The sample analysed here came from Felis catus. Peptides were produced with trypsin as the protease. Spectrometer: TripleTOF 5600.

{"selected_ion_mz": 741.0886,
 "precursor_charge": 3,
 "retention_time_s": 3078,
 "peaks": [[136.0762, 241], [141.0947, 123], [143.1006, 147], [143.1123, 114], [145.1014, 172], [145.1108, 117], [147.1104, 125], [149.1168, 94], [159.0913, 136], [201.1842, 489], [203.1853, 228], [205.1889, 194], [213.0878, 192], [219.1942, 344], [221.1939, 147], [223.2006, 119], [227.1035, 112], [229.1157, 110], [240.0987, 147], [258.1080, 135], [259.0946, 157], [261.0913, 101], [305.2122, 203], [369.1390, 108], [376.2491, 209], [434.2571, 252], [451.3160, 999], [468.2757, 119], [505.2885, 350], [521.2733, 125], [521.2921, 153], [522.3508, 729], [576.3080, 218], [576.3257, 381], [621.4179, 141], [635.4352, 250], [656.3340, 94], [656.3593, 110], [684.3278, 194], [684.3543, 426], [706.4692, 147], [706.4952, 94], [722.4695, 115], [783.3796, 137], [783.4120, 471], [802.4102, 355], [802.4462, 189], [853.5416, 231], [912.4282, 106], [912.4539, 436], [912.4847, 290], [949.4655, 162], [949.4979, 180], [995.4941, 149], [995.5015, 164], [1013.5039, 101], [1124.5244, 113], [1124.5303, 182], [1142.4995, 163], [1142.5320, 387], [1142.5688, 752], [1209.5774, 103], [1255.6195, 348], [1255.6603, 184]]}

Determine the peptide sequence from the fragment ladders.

With m/z 741.0886 and charge 3+, the precursor has a neutral mass of 2220.244 Da.

The y ladder begins at 19.018 (water plus a proton) and is read from the C-terminus:
y1 451.3160: +432.2982 = K(+304.21)
y2 522.3508: +71.0348 = A
y3 635.4352: +113.0844 = L/I
y4 706.4692: +71.0340 = A
y5 853.5416: +147.0724 = F
End of the y ladder to MH+: 1367.71 = an unassigned stretch

The b series is read from the N-terminus and starts from a proton (1.007):
b1 434.2571: +433.2498 = E with the terminal +304.21
b2 521.2921: +87.0350 = S
b3 684.3543: +163.0622 = Y
b4 783.4120: +99.0577 = V
b5 912.4539: +129.0419 = E
b6 1013.5039: +101.0500 = T
b8 1255.6195: +242.1156 = possibly E + L/I, or N + Q (order not shown)

Joining the ladders at b 1255.6195 and y 853.5416: 113.10 = L/I

Partial sequence: [iTRAQ8plex]-ESYVET[242.1156 Da]LFALAK[iTRAQ8plex]. I and L are not distinguished.

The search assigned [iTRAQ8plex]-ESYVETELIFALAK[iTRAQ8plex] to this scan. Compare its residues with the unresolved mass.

EL accounts for the 242.1156 gap (calc. 242.127).
Peptide mass: 2220.250 Da (calculated).

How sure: 99%
Peak identities: 136.0762 -> imm(Y), 229.1157 -> internal VE, 305.2122 -> cleaved tag, 434.2571 -> b1, 451.3160 -> y1, 521.2921 -> b2, 522.3508 -> y2, 635.4352 -> y3, 656.3593 -> a3, 684.3543 -> b3, 706.4692 -> y4, 783.4120 -> b4, 853.5416 -> y5, 912.4539 -> b5, 995.5015 -> b6-H2O, 1013.5039 -> b6, 1124.5303 -> b7-H2O, 1142.5688 -> b7, 1255.6195 -> b8